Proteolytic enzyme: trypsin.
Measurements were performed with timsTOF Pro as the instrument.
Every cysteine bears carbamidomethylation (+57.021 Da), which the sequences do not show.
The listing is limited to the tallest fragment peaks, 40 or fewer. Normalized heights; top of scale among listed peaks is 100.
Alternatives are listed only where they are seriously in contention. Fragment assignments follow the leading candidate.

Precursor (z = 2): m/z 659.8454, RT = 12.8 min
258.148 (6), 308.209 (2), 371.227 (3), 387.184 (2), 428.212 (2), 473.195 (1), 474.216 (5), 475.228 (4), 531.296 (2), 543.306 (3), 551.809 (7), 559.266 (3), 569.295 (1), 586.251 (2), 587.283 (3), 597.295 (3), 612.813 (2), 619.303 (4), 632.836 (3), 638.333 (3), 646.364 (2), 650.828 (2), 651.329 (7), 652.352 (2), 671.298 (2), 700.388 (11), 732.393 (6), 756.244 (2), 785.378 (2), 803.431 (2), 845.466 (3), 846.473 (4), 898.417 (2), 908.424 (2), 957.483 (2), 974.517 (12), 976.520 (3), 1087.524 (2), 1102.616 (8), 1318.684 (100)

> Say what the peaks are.
619.303 y5, 732.393 y6 +I, 845.466 y7 +L, 974.517 y8 +E, 1102.616 y9 +K, 551.809 y9²⁺, 474.216 b4, 700.388 b6 +LI, 258.148 y2-H2O, 957.483 y8-NH3, 543.306 y9-NH3²⁺, 569.295 b5-H2O, 650.828 prec-H2O²⁺, 651.329 prec-NH3²⁺, 1318.684 prec, 371.227 internal KEL

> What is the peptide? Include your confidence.
  SEKELIQNTEK: 99%

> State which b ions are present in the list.
b4 and b6.

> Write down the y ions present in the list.
y5, y6, y7, y8 and y9.

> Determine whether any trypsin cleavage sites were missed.
1, on the C-terminal side of K3.

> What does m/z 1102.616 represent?
Assignment for m/z 1102.616: y9, i.e. the last 9 residues (KELIQNTEK), charge 1+.